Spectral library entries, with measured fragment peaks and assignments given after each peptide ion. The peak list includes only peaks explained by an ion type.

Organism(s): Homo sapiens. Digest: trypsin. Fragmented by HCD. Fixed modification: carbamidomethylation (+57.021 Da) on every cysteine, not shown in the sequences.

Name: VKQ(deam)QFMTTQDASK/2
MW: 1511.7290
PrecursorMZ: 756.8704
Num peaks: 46
129.102 100 y_1-H2O+
130.086 4 y_1-NH3+
147.112 10 y_1+
211.143 3 b_2-NH3+
216.133 3 y_2-H2O+
228.170 33 b_2+
234.144 18 y_2+
258.107 5 internal Q(deam)Q
305.181 19 y_3+
339.201 8 b_3-H2O+
345.138 3 internal TQD
357.212 20 b_3+
405.176 5 internal Q(deam)QF
420.207 13 y_4+
446.187 2 internal TTQD
467.257 3 b_4-H2O+
468.241 4 b_4-NH3+
485.268 5 b_4+
531.238 4 y_5-NH3+
533.268 3 internal KQ(deam)QF
548.265 8 y_5+
604.342 2 a_5+
615.311 4 b_5-NH3+
632.341 6 b_5+
649.313 19 y_6+
698.327 3 y_12-H2O++
698.821 5 y_12-NH3++
707.335 42 y_12++
745.369 3 b_6-H2O+
746.355 3 b_6-NH3+
747.860 9 parent-H2O++
748.360 14 parent-NH3++
750.359 37 y_7+
763.380 6 b_6+
864.422 4 b_7+
881.399 41 y_8+
1010.451 2 y_9-H2O+
1028.468 50 y_9+
1093.526 2 b_9+
1138.520 5 y_10-H2O+
1139.502 14 y_10-NH3+
1156.526 25 y_10+
1208.555 7 b_10+
1267.559 13 y_11-H2O+
1285.569 72 y_11+
1366.622 2 b_12+
P(correct): 0.99

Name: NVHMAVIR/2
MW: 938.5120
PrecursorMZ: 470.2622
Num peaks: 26
110.071 32 immonium H
158.092 6 y_1-NH3+
175.119 40 y_1+
186.123 45 a_2+
214.118 4 b_2+
237.134 5 internal VH
241.111 5 internal HM-CO
269.106 13 internal HM
271.176 9 y_2-NH3+
288.203 4 y_2+
302.153 5 internal MAV
333.166 11 b_3-H2O+
334.150 5 b_3-NH3+
340.144 5 internal HMA
351.177 12 b_3+
363.707 65 y_6++
387.271 7 y_3+
413.239 4 y_7++
439.211 9 internal VHMA
458.308 49 y_4+
553.256 5 b_5+
572.317 4 y_5-NH3+
589.348 100 y_5+
652.321 6 b_6+
709.380 4 y_6-NH3+
726.407 76 y_6+
P(correct): 0.99